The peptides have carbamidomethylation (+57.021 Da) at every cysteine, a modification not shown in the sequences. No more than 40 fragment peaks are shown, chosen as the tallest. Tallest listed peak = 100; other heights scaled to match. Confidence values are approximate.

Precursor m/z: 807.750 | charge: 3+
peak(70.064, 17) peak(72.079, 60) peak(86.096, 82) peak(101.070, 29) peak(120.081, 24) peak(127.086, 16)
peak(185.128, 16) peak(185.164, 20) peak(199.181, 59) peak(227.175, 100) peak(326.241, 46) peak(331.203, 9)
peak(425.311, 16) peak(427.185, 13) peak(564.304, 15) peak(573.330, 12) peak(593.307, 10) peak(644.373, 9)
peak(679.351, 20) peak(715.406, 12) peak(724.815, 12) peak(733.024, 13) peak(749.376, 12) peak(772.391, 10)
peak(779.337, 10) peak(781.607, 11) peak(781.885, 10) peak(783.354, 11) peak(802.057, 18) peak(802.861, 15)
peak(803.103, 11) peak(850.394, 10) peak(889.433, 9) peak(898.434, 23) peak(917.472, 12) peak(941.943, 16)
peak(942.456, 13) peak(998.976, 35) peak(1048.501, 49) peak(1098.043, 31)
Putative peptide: LLVVNSPSNPTGGVFSDAALEGVR, carrying a sodium ion in place of a proton (+21.982 Da) at an undetermined site 40%
Precursor neutral mass: 2420.228 Da
Ion assignments: y3+ at 331.203, y5+ at 573.330, y6+ at 644.373, y7+ at 715.406, y11++ at 593.307, y15++ at 749.376, y18++ at 898.434, y19++ at 941.943, y20++ at 998.976, y21++ at 1048.501, y22++ at 1098.043, b2+ at 227.175, b3+ at 326.241, b4+ at 425.311, y18-H2O++ at 889.433, a2+ at 199.181, internal AL at 185.128, imm P at 70.064, imm V at 72.079, imm L/I at 86.096, imm F at 120.081

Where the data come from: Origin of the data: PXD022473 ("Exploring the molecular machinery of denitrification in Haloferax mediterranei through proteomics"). This sample is of Haloferax mediterranei ATCC 33500 origin. enzyme=trypsin. Frag. method: CID.